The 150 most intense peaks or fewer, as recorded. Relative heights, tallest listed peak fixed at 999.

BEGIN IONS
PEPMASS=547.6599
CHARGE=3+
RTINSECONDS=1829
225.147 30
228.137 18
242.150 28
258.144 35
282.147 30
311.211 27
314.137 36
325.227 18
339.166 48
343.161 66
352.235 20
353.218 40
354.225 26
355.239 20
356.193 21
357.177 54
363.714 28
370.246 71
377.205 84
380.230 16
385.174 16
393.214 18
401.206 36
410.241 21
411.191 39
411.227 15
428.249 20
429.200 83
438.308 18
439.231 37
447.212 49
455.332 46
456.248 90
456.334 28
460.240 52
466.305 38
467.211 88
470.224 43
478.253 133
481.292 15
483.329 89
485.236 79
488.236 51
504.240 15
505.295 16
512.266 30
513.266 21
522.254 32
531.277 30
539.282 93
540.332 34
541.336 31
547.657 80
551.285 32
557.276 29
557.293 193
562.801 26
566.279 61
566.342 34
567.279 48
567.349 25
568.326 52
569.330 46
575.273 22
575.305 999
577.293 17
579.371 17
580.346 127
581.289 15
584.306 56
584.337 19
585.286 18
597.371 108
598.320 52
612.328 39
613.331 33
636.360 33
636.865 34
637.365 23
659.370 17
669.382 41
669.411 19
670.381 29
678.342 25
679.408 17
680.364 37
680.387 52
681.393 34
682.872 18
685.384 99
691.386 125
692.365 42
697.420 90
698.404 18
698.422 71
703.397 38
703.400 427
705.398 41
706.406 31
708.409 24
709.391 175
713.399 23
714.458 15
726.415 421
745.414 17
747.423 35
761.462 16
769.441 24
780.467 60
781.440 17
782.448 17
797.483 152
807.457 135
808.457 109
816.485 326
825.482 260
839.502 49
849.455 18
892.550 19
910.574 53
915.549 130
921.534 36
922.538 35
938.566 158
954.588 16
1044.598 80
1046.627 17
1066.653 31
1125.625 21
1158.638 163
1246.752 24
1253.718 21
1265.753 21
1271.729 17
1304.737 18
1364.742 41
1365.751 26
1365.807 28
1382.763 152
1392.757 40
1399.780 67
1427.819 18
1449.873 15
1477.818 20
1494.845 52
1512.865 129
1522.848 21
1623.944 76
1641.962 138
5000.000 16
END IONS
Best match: KLQLNEVIKPTTEK [confident, 99%]
Elemental formula: C73H129N19O23 | Theoretical neutral mass: 1639.9509 Da | Precursor error: +4.3 ppm | Explained intensity: 66% | Backbone bonds with an ion: 13 of 13 | Residues whose order the peaks leave open: none
Fragment matches:
m/z 242.150: int(LQ)
m/z 258.144: y2-H2O
m/z 339.166: int(LNE-H2O)
m/z 343.161: int(NEV)
m/z 352.235: b3-H2O
m/z 353.218: b3-NH3
m/z 356.193: int(QLN)
m/z 357.177: int(LNE)
m/z 363.714: b6++
m/z 370.246: b3
m/z 377.205: y3
m/z 428.249: int(KPTT)
m/z 429.200: int(PTTE)
m/z 438.308: int(VIKP)
m/z 455.332: a4
m/z 456.248: int(LNEV)
m/z 456.334: a4 13C
m/z 460.240: y4-H2O
m/z 466.305: b4-NH3
m/z 478.253: y4
m/z 483.329: b4
m/z 485.236: int(QLNE)
m/z 547.657: parent+++
m/z 557.293: y5-H2O
m/z 575.305: y5
m/z 580.346: b5-NH3
m/z 597.371: b5
m/z 636.360: y11++
m/z 636.865: y11++ 13C
m/z 637.365: y11++ 13C2
m/z 685.384: y6-H2O
m/z 691.386: y12-H2O++
m/z 698.422: a6
m/z 703.400: y6
m/z 708.409: b6-H2O
m/z 709.391: b6-NH3
m/z 726.415: b6
m/z 797.483: a7
m/z 816.485: y7
m/z 825.482: b7
m/z 910.574: a8
m/z 915.549: y8
m/z 921.534: b8-NH3
m/z 922.538: b8-NH3 13C
m/z 938.566: b8
m/z 1044.598: y9
m/z 1066.653: b9
m/z 1158.638: y10
m/z 1246.752: b11-H2O
m/z 1253.718: y11-H2O
m/z 1271.729: y11
m/z 1365.807: b12
m/z 1382.763: y12-NH3
m/z 1399.780: y12
m/z 1477.818: b13-NH3
m/z 1494.845: b13
m/z 1512.865: y13

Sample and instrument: Sample origin: Adineta vaga. Experimental condition: material: whole animal soluble protein extract. Digested with trypsin. Instrument for these spectra: timsTOF Pro.